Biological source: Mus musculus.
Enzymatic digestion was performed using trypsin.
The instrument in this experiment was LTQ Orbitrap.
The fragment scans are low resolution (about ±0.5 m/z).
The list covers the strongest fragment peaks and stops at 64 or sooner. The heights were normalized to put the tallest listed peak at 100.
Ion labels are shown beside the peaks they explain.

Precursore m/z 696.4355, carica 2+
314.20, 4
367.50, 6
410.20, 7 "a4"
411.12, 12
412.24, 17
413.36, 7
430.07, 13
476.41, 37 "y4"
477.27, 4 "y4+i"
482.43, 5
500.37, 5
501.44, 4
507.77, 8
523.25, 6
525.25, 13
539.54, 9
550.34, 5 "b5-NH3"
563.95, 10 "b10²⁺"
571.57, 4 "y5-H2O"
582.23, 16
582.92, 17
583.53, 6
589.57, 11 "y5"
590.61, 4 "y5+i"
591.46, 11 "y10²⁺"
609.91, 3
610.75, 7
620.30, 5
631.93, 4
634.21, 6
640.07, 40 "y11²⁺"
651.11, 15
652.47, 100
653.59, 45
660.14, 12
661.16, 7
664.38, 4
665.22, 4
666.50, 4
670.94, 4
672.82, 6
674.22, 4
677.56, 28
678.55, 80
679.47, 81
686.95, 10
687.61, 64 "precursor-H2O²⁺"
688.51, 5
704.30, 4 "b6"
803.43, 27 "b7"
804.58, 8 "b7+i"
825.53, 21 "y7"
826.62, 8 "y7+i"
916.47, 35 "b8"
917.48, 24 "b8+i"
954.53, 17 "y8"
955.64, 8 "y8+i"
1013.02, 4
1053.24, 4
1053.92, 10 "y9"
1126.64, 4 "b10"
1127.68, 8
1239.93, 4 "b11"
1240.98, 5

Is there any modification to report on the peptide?
Yes. To report: a heavy SILAC label on K12.

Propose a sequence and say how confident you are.
LPQVEHVLPLLK[Label:13C(6)] (99%)